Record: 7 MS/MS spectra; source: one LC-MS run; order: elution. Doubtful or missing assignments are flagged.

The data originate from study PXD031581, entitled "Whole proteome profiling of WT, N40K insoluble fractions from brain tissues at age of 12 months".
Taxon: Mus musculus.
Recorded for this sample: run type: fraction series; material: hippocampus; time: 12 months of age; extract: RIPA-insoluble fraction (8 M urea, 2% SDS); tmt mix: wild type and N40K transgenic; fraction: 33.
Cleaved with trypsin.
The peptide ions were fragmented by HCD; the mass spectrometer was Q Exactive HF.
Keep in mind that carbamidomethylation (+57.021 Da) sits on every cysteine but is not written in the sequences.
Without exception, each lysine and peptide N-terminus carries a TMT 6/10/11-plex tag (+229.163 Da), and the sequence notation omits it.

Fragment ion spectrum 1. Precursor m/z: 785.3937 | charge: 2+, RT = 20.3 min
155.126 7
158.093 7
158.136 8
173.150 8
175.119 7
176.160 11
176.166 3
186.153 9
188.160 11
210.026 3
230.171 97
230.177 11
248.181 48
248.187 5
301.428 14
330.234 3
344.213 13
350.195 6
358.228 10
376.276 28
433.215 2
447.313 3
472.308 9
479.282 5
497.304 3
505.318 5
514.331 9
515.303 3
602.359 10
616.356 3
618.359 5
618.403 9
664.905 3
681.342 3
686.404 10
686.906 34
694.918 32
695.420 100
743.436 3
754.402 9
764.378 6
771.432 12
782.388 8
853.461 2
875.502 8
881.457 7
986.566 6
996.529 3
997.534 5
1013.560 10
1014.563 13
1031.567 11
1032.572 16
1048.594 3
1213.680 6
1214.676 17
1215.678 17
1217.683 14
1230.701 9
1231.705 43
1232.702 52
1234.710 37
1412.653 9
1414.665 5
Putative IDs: {"NYSSTVAGQNSGR": "moderate"}
Precursor neutral mass: 1568.773 Da
Matched peaks:
cleaved tag: 230.171
b(1): 344.213
b(5): 782.388
y(1): 175.119
b(6): 881.457
y(1)-NH3: 158.093
b(5)-H2O: 764.378
a(2): 479.282
b(4): 681.342
y(4): 433.215
a(6): 853.461

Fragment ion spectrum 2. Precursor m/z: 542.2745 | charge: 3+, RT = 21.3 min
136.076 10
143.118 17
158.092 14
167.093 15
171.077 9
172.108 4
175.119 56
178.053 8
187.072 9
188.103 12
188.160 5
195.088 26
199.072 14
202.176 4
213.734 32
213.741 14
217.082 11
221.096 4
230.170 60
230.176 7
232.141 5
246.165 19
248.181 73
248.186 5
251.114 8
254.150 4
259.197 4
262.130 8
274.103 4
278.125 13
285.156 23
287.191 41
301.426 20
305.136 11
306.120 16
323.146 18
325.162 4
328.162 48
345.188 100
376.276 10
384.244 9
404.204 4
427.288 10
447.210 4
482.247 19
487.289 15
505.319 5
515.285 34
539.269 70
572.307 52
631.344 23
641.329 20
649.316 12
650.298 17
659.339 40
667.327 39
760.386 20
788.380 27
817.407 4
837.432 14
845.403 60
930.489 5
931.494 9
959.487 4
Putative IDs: {"GPMGSEGIQGHP[Oxidation]GR": "moderate"}
Precursor neutral mass: 1623.802 Da
Matched peaks:
y(3): 345.188
y(5): 539.269
b(7): 845.403
cleaved tag: 230.170
y(1): 175.119
b(4): 572.307
y(3)-NH3: 328.162
b(1): 287.191
b(5): 659.339
y(6): 667.327
b(3): 515.285
b(6): 788.380
int. GH: 195.088
a(5): 631.344
b(5)-H2O: 641.329
a(6): 760.386
y(4): 482.247
int. QGH: 323.146
y(6)-NH3: 650.298
int. GH-CO: 167.093
a(3): 487.289
y(8): 837.432
y(1)-NH3: 158.092
int. SE-H2O: 199.072
int. SE: 217.082
int. P[Oxidation]G: 171.077
b(2): 384.244
int. EG: 187.072
int. HP[Oxidation]: 251.114
y(2): 232.141
a(1): 259.197
int. GSE: 274.103
a(7): 817.407

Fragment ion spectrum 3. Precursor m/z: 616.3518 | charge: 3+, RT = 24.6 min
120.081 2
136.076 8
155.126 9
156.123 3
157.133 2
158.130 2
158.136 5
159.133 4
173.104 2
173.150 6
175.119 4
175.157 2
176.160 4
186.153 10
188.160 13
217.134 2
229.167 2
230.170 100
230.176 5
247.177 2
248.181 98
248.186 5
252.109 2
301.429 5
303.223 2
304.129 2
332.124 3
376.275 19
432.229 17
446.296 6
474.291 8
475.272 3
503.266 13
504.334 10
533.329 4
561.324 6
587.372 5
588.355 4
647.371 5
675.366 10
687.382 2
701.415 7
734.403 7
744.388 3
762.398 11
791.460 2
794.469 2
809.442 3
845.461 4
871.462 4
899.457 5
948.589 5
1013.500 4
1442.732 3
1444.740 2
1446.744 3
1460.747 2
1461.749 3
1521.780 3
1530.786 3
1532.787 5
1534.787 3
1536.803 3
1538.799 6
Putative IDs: no peptide assigned
Precursor neutral mass: 1846.034 Da

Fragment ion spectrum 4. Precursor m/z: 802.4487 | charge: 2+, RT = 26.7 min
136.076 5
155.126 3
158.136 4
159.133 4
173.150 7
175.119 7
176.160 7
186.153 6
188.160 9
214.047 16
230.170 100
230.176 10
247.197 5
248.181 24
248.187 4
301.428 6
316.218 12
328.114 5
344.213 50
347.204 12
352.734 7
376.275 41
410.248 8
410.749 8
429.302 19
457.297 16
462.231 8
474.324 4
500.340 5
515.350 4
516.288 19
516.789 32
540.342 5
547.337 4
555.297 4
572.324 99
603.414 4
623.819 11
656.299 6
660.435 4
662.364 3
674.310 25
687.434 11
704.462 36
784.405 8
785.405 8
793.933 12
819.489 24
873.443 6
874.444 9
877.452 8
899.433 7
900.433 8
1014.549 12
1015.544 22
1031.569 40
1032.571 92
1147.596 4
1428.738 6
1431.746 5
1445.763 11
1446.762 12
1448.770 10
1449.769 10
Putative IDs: {"NLDPDDTARK as its M+1 isotope": "very high"}
Elemental formula: C62[13C]8H117N17[15N]2O23
Precursor neutral mass: 1602.883 Da (M+1 peak)
Matched peaks:
cleaved tag: 230.170
b(3): 572.324
y(7) 13C: 1032.571
b(1): 344.213
y(1): 376.275
y(7): 1031.569
y(4): 704.462
y(7)^2 13C: 516.789
y(5): 819.489
y(7)-NH3 13C: 1015.544
y(7)^2: 516.288
a(2): 429.302
b(2): 457.297
y(7)-NH3: 1014.549
a(1): 316.218
y(4)-NH3: 687.434
b(5) 13C: 785.405
b(6) 13C: 900.433
b(5): 784.405
y(5)^2 13C: 410.749
y(5)^2: 410.248
b(6): 899.433
int. PDDTAR: 656.299
int. DPD: 328.114
y(2)-NH3: 515.350
b(3)-NH3: 555.297
y(3): 603.414

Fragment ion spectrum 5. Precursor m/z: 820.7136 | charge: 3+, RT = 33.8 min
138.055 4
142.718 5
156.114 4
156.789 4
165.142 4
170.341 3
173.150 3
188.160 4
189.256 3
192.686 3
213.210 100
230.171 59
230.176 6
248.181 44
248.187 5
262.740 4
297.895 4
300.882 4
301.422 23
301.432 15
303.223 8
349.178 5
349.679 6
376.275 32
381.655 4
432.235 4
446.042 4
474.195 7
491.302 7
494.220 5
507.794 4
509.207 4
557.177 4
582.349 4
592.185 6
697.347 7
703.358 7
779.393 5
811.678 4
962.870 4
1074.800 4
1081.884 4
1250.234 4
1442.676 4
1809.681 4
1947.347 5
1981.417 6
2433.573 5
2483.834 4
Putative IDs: {"THNDCCINYSSVCQDK as its M+1 isotope": "high"}
Elemental formula: C94[13C]8H161N27[15N]2O35S3
Precursor neutral mass: 2459.119 Da (M+1 peak)
Matched peaks:
cleaved tag: 230.171
y(1): 376.275
a(1): 303.223
y(2): 491.302
b(4): 697.347
b(4)^2 13C: 349.679
b(4)^2: 349.178
y(4): 779.393
b(6)^2: 509.207

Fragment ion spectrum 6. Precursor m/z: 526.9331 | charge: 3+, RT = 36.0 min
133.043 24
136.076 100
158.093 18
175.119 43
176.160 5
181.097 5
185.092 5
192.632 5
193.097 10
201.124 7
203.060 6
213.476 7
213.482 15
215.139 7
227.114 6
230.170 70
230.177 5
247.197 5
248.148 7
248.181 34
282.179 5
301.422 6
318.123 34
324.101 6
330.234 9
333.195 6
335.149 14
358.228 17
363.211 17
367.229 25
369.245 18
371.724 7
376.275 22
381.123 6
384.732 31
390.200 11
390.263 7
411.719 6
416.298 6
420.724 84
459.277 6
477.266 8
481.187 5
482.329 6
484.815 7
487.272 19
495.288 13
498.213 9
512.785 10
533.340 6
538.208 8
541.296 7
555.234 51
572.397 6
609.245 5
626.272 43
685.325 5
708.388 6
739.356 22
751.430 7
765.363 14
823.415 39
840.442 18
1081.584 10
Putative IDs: {"RLD[Dehydrated]EDLAGYCR": "moderate", "RLDE[Dehydrated]DLAGYCR": "very low"}
Too few site-determining ions to place the modification firmly.
Precursor neutral mass: 1577.777 Da
Matched peaks for the leading candidate:
imm. Y: 136.076
b(5)^2: 420.724
cleaved tag: 230.170
y(4): 555.234
y(5): 626.272
y(1): 175.119
b(5)-NH3: 823.415
y(2)-NH3: 318.123
imm. C(cam): 133.043
y(6): 739.356
b(5): 840.442
y(1)-NH3: 158.093
b(4)^2: 363.211
y(2): 335.149
b(8): 1081.584
b(7)^2: 512.785
y(3): 498.213
y(4)-NH3: 538.208
b(6)^2: 477.266
b(8)^2: 541.296
b(5)-H2O^2: 411.719
b(2)-NH3: 482.329
int. YC: 324.101
int. GYC: 381.123
b(4)-NH3: 708.388
y(3)-NH3: 481.187
y(5)-NH3: 609.245

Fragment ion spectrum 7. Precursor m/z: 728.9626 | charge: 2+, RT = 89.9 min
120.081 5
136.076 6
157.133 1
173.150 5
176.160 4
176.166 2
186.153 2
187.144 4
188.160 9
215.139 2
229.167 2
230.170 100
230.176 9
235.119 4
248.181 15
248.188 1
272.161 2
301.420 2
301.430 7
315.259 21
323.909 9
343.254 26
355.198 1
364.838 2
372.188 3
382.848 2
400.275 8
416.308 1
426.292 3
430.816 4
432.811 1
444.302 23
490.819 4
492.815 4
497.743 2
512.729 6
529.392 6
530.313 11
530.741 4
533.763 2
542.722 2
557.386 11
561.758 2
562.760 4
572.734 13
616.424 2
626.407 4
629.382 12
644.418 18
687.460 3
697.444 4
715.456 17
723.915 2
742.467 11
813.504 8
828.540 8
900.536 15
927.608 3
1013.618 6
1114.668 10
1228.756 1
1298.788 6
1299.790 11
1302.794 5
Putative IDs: {"LTLSALVD[Dehydrated]GK": "high"}
Elemental formula: C61[13C]8H119N13[15N]2O18
Precursor error: +2.7 ppm
Precursor neutral mass: 1455.911 Da
Matched peaks:
cleaved tag: 230.170
b(1): 343.254
b(2): 444.302
a(1): 315.259
b(4): 644.418
b(5): 715.456
y(7): 900.536
y(4): 629.382
y(3): 530.313
y(5): 742.467
b(3): 557.386
y(9): 1114.668
b(6): 828.540
y(6): 813.504
a(3): 529.392
y(8): 1013.618
b(4)-H2O: 626.407
b(5)-H2O: 697.444
int. TL-CO: 187.144
b(7): 927.608
a(5): 687.460
b(2)-H2O: 426.292
a(4): 616.424
int. LSA: 272.161
int. TL: 215.139
a(2): 416.308